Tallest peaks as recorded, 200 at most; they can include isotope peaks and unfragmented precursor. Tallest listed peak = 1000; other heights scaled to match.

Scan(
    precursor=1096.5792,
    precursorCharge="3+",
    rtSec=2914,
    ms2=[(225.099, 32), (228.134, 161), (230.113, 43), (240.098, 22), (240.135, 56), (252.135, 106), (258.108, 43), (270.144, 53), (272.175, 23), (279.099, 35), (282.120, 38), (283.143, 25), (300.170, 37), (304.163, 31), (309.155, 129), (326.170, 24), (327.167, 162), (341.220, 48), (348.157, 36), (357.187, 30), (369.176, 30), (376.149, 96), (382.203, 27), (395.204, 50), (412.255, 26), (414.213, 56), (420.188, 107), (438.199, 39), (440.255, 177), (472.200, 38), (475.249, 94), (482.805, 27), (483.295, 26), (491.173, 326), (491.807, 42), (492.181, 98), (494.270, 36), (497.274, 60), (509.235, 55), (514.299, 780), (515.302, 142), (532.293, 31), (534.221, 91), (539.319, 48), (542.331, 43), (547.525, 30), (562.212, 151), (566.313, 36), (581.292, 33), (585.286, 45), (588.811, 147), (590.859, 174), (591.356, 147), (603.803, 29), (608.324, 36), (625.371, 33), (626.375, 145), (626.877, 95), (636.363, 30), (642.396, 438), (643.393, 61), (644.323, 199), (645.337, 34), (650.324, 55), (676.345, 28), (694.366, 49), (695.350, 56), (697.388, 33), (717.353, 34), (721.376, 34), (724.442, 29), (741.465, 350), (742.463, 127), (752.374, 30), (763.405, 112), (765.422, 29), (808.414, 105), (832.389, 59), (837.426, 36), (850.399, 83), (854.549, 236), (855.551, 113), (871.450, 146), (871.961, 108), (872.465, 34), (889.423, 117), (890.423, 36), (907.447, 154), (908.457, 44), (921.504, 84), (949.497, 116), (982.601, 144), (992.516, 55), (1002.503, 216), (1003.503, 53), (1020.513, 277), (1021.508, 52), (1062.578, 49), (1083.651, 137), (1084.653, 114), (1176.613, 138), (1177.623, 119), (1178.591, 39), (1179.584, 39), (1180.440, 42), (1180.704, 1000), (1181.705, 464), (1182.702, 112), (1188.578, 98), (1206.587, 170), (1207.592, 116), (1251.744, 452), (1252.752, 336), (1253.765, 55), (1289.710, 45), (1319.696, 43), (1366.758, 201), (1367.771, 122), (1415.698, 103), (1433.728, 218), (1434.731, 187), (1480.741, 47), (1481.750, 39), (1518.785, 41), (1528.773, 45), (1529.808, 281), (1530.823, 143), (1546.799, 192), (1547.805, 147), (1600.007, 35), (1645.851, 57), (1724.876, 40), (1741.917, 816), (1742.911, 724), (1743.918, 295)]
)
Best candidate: EGAPTAVSHGLWLNIPDYDAPTQLVKPLER (confidence 0.99)
Mods: none
Chemical formula: C149H231N39O45
Precursor mass error: +5.2 ppm
Explained intensity: 79%
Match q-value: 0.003
Observed mass: 3286.716 Da
Order not shown by the fragments: E1-A3, P4-H9, G10-L11, P16-D17, P27-L28, E29-R30
Fragment assignments: 304.163 y2, 514.299 y4, 642.396 y5, 741.465 y6, 854.549 y7, 982.601 y8, 491.807 y8++, 1083.651 y9, 542.331 y9++, 1180.704 y10, 590.859 y10++, 1251.744 y11, 626.375 y11++, 1366.758 y12, 1529.808 y13, 765.422 y13++, 1741.917 y15, 871.450 y15++, 258.108 b3, 850.399 b9, 1020.513 b11, 1206.587 b12, 603.803 b12++, 1319.696 b13, 1433.728 b14, 717.353 b14++, 1546.799 b15, 497.274 y4-NH3, 625.371 y5-NH3, 724.442 y6-NH3, 482.805 y8-H2O++, 483.295 y8-NH3++, 1724.876 y15-NH3, 240.098 b3-H2O, 438.199 b5-H2O, 509.235 b6-H2O, 695.350 b8-H2O, 832.389 b9-H2O, 889.423 b10-H2O, 1002.503 b11-H2O, 1188.578 b12-H2O, 1415.698 b14-H2O, 1528.773 b15-H2O, 230.113 a3, 992.516 a11, 1178.591 a12, 225.099 internal SH, 228.134 internal LN, 252.135 internal APT-H2O, 270.144 internal APT, 272.175 internal LW-CO, 279.099 internal DY, 282.120 internal SHG, 300.170 internal LW, 309.155 internal PTQ-H2O, 326.170 internal IPD, 327.167 internal PTQ, 341.220 internal LNI, 376.149 internal PDY, 395.204 internal AVSH, 414.213 internal WLN, 440.255 internal PTQL, 539.319 internal PTQLV, 562.212 internal PDYDA, 515.302 y4 isotope, 591.356 y10++ isotope, 626.877 y11++ isotope, 742.463 y6 isotope, 855.551 y7 isotope, 890.423 b10-H2O isotope, 1003.503 b11-H2O isotope, 1021.508 b11 isotope, 1084.653 y9 isotope, 1181.705 y10 isotope, 1182.702 y10 2nd isotope, 1207.592 b12 isotope, 1252.752 y11 isotope, 1253.765 y11 2nd isotope, 1367.771 y12 isotope, 1434.731 b14 isotope, 1530.823 y13 isotope, 1547.805 b15 isotope, 1742.911 y15 isotope, 1743.918 y15 2nd isotope

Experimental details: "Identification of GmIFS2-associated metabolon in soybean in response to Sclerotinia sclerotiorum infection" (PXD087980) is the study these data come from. Organism of origin: Glycine max. Conditions of this sample: strain: Williams 82; material: stem; genotype: GmIFS2-YFP transgenic; treatment: Sclerotinia sclerotiorum infection; extract: anti-GFP co-immunoprecipitation. Proteolysis was carried out with trypsin. Spectra were acquired on Q Exactive.